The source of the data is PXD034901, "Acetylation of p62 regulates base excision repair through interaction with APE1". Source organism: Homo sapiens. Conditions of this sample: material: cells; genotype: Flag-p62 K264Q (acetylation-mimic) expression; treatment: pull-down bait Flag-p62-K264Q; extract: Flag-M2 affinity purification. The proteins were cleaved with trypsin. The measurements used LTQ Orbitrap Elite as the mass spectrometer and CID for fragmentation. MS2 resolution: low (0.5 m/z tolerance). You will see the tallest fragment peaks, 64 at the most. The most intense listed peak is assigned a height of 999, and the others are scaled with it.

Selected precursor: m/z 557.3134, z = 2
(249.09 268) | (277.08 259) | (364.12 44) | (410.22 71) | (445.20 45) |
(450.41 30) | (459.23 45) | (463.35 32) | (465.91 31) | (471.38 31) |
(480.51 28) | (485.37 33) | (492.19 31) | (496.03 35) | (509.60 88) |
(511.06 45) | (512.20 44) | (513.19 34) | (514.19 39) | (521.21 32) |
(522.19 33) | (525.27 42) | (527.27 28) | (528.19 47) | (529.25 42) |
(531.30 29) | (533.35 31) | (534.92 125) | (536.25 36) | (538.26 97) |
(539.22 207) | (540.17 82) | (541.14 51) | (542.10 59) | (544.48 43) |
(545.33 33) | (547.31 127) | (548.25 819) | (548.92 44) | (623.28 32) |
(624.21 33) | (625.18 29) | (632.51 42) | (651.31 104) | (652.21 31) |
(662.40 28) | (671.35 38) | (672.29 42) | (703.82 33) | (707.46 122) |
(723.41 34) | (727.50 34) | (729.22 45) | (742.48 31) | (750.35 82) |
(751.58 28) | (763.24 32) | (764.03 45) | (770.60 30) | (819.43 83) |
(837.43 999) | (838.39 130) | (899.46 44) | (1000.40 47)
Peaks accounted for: y4+ = 536.25 | y5+ +S[+27.9949] = 651.31 | y6+ +V = 750.35 | y7+ +S = 837.43 | y8+ +Y = 1000.40 | b2+ +LY = 277.08 | b3+ +S = 364.12 | y7-H2O+ = 819.43 | b4-H2O+ = 445.20 | a2+ = 249.09 | precursor-H2O++ = 548.25 | y5+ iso1 = 652.21 | y7+ iso1 = 838.39
Likeliest peptide: LYSVS[+27.9949]YLLK [strong]
Modified residues: formylation on S5 | Elemental formula: C54H84N10O15 | Theoretical neutral mass: 1112.6118 Da | Share of listed intensity explained: 54% | Observed mass: 1112.612 Da